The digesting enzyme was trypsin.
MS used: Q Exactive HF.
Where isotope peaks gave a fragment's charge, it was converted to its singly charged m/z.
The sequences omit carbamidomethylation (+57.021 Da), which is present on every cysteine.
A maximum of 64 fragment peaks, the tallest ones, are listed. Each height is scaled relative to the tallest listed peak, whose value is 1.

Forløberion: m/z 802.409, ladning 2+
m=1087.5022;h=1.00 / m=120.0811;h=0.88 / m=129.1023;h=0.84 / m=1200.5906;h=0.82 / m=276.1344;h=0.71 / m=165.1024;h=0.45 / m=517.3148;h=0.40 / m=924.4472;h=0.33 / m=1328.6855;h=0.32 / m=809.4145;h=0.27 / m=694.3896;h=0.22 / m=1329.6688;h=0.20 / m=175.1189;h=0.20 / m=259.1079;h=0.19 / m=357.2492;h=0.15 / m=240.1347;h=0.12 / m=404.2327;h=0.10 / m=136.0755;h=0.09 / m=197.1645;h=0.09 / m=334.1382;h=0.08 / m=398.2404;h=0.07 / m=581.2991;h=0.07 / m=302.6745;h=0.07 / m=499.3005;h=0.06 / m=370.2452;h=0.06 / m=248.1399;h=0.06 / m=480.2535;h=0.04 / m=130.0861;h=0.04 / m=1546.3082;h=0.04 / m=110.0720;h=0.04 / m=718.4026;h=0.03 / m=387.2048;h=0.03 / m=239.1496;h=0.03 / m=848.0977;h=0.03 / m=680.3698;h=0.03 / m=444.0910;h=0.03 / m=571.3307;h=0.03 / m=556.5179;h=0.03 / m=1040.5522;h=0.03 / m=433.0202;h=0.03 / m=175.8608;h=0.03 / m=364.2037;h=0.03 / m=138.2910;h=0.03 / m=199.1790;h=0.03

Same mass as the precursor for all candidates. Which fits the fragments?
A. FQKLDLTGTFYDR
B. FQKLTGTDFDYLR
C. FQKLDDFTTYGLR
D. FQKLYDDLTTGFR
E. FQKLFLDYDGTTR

Answer D: FQKLYDDLTTGFR. The b and y ions that match come to 7 for A, 7 for B, 7 for C, 13 for D and 7 for E.

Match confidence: near certain
Fragment matches: 120.0811: F immonium, 136.0755: Y immonium, 175.1189: y1, 248.1399: a2, 259.1079: b2-NH3, 276.1344: b2, 370.2452: int. QKL, 387.2048: b3-NH3, 404.2327: b3, 480.2535: y4, 499.3005: b4-H2O, 517.3148: b4, 581.2991: y5, 680.3698: b5, 694.3896: y6, 809.4145: y7, 924.4472: y8, 1087.5022: y9, 1200.5906: y10, 1328.6855: y11